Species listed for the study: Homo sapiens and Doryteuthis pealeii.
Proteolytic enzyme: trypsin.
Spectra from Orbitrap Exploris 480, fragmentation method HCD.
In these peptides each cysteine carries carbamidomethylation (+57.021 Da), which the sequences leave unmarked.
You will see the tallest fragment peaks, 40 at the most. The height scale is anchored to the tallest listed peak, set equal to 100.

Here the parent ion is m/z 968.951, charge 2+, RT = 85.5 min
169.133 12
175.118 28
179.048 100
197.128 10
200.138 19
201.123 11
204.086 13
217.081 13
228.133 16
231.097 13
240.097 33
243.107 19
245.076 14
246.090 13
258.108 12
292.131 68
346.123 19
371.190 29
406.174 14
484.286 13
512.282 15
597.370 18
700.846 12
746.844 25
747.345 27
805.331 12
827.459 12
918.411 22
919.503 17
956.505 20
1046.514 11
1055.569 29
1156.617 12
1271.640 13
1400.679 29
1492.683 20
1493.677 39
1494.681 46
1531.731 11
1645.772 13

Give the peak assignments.
179.05: y1; 200.14: int(NL-CO); 201.12: int(VT); 217.08: int(TD); 228.13: int(NL); 231.10: int(TE); 243.11: int(NQ); 245.08: int(DE); 246.09: int(MN); 292.13: y2; 346.12: int(TDE); 406.17: y3; 484.29: b4; 597.37: b5; 700.85: b12^2; 827.46: b7; 956.51: b8; 1055.57: b9; 1156.62: b10; 1271.64: b11; 1400.68: b12; 1531.73: b13; 1645.77: b14

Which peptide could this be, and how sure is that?
IKNQITEEVTDEMNLC
ID confidence: 99%

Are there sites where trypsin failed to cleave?
Cleavage did not occur after K2; the total is 1.